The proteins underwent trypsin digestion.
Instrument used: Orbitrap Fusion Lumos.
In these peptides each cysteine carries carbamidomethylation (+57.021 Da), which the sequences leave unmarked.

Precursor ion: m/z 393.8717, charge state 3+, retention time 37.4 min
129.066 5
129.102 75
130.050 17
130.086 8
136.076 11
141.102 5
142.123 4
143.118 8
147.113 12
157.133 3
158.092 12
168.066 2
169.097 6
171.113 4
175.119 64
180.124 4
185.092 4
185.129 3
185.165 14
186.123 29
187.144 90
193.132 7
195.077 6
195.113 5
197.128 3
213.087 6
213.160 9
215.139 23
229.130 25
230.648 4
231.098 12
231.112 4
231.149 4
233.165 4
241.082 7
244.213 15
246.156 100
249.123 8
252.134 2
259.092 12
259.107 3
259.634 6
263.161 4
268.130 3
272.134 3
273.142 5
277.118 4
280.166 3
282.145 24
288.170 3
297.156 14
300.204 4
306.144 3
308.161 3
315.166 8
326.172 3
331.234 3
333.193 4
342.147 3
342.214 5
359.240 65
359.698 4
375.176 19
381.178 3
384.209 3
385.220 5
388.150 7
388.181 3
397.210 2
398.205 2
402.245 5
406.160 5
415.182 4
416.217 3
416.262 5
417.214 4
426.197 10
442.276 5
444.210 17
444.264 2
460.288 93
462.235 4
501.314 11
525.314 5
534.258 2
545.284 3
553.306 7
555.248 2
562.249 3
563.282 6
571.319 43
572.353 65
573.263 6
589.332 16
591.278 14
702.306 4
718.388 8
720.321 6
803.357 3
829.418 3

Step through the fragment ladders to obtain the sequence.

Precursor at m/z 393.8717 and 3+, hence neutral mass 1178.593 Da.

The y-ion series, read from the C-terminus, with a start of 19.018 (water plus a proton):
y1 175.119: +156.101 = R
y2 246.156: +71.037 = A
y3 359.240: +113.084 = L/I
y4 460.288: +101.048 = T
y5 589.332: +129.044 = E
Subtracting the last y ion from MH+: 590.27 = an unresolved gap

b-ion series, N-terminus onward, starting at 1.007 (a proton):
b2 186.123: +185.116 = perhaps G + K (order unknown)
b3 315.166: +129.043 = E
b4 444.210: +129.044 = E
b5 591.278: +147.068 = F
b6 720.321: +129.043 = E

Partial sequence: <185.116>EEFETLAR. Mass does not tell L from I, so L stands for either.

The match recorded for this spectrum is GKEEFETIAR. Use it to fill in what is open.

- GK: calculated 185.116, observed 185.116
The peptide's calculated mass is 1178.593 Da.

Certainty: very high, 99%
Peak annotations:
int IA-CO: 157.133
y1-NH3: 158.092
b2-NH3: 169.097
y1: 175.119
y3++: 180.124
int IA: 185.129
b2: 186.123
int TI-CO: 187.144
int TI-H2O: 197.128
int ET-H2O: 213.087
int TI: 215.139
y2-NH3: 229.130
y4++: 230.648
int ET: 231.098
int EE-H2O: 241.082
y2: 246.156
int EF-CO: 249.123
int EE: 259.092
int EF-H2O: 259.107
int EF: 277.118
b3-H2O: 297.156
b3: 315.166
y3-NH3: 342.214
y3: 359.240
y6-H2O++: 359.698
int EEF-H2O: 388.150
int EEF: 406.160
a4: 416.217
b4-H2O: 426.197
y4-H2O: 442.276
b4: 444.210
y4: 460.288
int KEEF: 534.258
a5: 563.282
y5-H2O: 571.319
b5-H2O: 573.263
y5: 589.332
b5: 591.278
b6-H2O: 702.306
y6-H2O: 718.388
b6: 720.321
b7-H2O: 803.357